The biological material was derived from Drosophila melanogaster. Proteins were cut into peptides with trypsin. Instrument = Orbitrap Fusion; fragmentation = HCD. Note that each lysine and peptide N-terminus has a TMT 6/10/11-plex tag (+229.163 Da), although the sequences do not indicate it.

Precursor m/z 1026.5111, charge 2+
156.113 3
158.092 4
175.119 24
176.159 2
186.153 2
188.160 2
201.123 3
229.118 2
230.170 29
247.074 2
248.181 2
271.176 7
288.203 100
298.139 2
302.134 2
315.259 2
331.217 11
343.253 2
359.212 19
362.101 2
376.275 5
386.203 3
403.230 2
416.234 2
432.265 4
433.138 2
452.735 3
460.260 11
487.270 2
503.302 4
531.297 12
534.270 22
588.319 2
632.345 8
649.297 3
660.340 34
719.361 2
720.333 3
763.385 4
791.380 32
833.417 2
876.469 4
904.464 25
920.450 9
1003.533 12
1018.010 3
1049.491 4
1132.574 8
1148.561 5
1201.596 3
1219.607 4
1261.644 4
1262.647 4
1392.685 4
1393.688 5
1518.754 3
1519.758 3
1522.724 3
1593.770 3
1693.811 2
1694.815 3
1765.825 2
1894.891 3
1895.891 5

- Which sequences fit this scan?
  ETAEMLVESLADMDIR, secure, 99%

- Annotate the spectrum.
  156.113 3 ?
158.092 4 y(1)-NH3+
175.119 24 y(1)+
176.159 2 ?
186.153 2 ?
188.160 2 ?
201.123 3 int(SL)
229.118 2 int(VE)
230.170 29 cleaved tag
247.074 2 int(DM)
248.181 2 ?
271.176 7 y(2)-NH3+
288.203 100 y(2)+
298.139 2 ?
302.134 2 int(TAE)
315.259 2 ?
331.217 11 a(1)+
343.253 2 ?
359.212 19 b(1)+
362.101 2 int(DMD)
376.275 5 ?
386.203 3 y(3)-NH3+
403.230 2 y(3)+
416.234 2 ?
432.265 4 a(2)+
433.138 2 int(ADMD)
452.735 3 ?
460.260 11 b(2)+
487.270 2 ?
503.302 4 a(3)+
531.297 12 b(3)+
534.270 22 y(4)+
588.319 2 ?
632.345 8 a(4)+
649.297 3 y(5)+
660.340 34 b(4)+
719.361 2 ?
720.333 3 y(6)+
763.385 4 a(5)+
791.380 32 b(5)+
833.417 2 y(7)+
876.469 4 a(6)+
904.464 25 b(6)+
920.450 9 y(8)+
1003.533 12 b(7)+
1018.010 3 ?
1049.491 4 y(9)+
1132.574 8 b(8)+
1148.561 5 y(10)+
1201.596 3 b(9)-H2O+
1219.607 4 b(9)+
1261.644 4 y(11)+
1262.647 4 y(11)+ M+1
1392.685 4 y(12)+
1393.688 5 y(12)+ M+1
1518.754 3 b(12)+
1519.758 3 b(12)+ M+1
1522.724 3 ?
1593.770 3 ?
1693.811 2 y(15)+
1694.815 3 y(15)+ M+1
1765.825 2 ?
1894.891 3 ?
1895.891 5 ?

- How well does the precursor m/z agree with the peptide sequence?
  -2.0 ppm, based on a calculated m/z of 1026.5132.

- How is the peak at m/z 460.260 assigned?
  Identity of m/z 460.260: b(2)+ - the first 2 residues (ET), charge 1+.

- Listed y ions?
  y1, y2, y3, y4, y5, y6, y7, y8, y9, y10, y11, y12 and y15.